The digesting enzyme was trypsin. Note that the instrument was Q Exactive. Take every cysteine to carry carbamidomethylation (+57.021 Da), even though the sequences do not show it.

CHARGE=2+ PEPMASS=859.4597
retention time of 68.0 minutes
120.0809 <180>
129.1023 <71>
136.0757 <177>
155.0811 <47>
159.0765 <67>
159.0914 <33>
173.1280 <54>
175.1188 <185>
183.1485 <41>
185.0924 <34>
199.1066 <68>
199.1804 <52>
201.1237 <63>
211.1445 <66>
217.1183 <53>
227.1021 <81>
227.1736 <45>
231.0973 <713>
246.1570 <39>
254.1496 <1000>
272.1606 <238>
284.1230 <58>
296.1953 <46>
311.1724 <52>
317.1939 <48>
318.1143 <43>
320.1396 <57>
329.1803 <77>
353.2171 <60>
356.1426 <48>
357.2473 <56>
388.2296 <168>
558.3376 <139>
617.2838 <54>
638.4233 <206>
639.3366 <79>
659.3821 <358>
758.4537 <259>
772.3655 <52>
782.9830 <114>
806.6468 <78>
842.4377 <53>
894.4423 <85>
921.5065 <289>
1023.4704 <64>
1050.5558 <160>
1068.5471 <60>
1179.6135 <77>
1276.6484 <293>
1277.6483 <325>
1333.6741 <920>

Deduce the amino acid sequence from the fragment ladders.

The 2+ precursor ion, m/z 859.4597, has neutral mass 1716.905 Da.

Starting from water plus a proton (19.018), the y series reads from the C-terminus:
y1 175.1188: +156.1010 = R
y2 246.1570: +71.0382 = A
y3 317.1939: +71.0369 = A
y4 388.2296: +71.0357 = A
y6 558.3376: +170.1080 = a gap that may be A + V, or G + L/I (this step gives no order)
y7 659.3821: +101.0445 = T
y8 758.4537: +99.0716 = V
y9 921.5065: +163.0528 = Y
y10 1050.5558: +129.0493 = E
y11 1179.6135: +129.0577 = E
y12 1276.6484: +97.0349 = P
y13 1333.6741: +57.0257 = G
Delta (MH+ - last y): 384.24 = a stretch that the mass alone does not identify

In the b series, reading runs from the N-terminus and begins at a proton (1.007):
b2 159.0765: +158.0692 = a gap that may be A + S, or G + T (this step gives no order)
b3 272.1606: +113.0841 = L/I

Given the precursor mass, the b ion at 272.1606 and the y ion at 1333.6741 break bonds that are 113.08 apart: L/I

What the steps support is (158.0692 Da)LLGPEEYVT(170.1080 Da)AAAR; they leave the rest open. L = Leu or Ile.

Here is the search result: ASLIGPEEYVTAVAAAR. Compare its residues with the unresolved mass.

- AS: calculated 158.069, observed 158.0692
- AV: calculated 170.106, observed 170.1080
The peptide's calculated mass is 1716.905 Da.

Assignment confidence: 99%
Fragment annotation:
mz,ion
254.15,b3-H2O
1333.67,y13
659.38,y7
1277.65,y12 13C
1276.65,y12
921.51,y9
758.45,y8
272.16,b3
175.12,y1
136.08,imm Y
388.23,y4
1050.56,y10
558.34,y6
227.10,int(PE)
1179.61,y11
199.11,int(PE-CO)
159.08,b2
201.12,int(SL)
284.12,int(GPE)
173.13,int(SL-CO)
199.18,int(LI-CO)
317.19,y3
356.14,int(PEE)
155.08,int(GP)
227.17,int(LI)
246.16,y2